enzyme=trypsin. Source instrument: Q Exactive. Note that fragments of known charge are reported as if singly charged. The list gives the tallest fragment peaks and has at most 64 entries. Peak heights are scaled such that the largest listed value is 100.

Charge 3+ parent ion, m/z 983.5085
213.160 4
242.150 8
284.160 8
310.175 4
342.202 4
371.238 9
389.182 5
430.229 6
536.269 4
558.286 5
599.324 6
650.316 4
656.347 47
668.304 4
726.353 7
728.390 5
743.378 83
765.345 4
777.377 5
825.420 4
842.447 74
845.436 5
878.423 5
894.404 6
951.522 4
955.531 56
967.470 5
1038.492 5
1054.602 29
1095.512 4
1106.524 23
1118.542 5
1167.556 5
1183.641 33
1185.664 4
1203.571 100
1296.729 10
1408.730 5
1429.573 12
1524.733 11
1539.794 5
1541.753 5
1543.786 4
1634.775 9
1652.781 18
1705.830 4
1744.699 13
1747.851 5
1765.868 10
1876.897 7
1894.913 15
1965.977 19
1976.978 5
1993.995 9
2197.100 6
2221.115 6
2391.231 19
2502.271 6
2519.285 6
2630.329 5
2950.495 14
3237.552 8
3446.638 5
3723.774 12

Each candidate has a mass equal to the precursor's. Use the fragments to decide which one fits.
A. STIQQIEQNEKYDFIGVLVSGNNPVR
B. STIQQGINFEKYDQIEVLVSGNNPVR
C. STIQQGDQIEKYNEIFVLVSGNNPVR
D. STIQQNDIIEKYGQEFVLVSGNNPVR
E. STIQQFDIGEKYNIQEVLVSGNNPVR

Answer: B
The b and y ion matches total 14 for A, 22 for B, 15 for C, 14 for D and 16 for E.

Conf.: 0.99
Fragment assignments: y7 743.378 | b8 842.447 | y9 955.531 | y6 656.347 | y11 1183.641 | y10 1054.602 | a17 1965.977 | y21 2391.231 | b14 1652.781 | b16 1894.913 | b13 1524.733 | b15 1765.868 | y12 1296.729 | b14-H2O 1634.775 | b17 1993.995 | y3 371.238 | b3-H2O 284.160 | int(IQ) 242.150 | y7-NH3 726.353 | b16-H2O 1876.897 | b4 430.229 | y22 2519.285 | y22-NH3 2502.271 | y19 2221.115 | y5 599.324 | b17-NH3 1976.978 | y14 1539.794 | b5 558.286 | b10 1118.542 | b7 728.390 | y23-NH3 2630.329 | b15-H2O 1747.851 | int(IEV) 342.202 | b8-NH3 825.420 | int(VL) 213.160